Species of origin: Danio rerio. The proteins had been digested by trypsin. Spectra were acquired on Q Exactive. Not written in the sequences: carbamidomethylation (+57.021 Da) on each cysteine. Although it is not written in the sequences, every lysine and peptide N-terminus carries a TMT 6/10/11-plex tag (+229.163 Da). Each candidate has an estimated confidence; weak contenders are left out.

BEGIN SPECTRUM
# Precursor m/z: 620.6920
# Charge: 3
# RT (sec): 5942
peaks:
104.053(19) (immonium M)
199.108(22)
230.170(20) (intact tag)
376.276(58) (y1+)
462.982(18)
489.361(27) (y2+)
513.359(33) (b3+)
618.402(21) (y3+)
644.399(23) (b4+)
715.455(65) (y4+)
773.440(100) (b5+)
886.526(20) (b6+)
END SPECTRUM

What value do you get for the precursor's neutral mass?
Applying (m/z − 1.00728) × 3 yields 1859.054 Da.

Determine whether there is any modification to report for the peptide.
No, nothing to report.

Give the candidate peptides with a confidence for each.
VIAMELGAMPELK (very strong, 99%)

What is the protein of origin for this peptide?
Leucine--tRNA ligase, cytoplasmic (lars1b, A0AC58IBG7), residues 972 to 984.

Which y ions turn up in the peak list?
y1, y2, y3 and y4.

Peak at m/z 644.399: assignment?
You are looking at b4+ at m/z 644.399, which corresponds to the first 4 residues (VIAM), charge 1+.

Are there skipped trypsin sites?
No.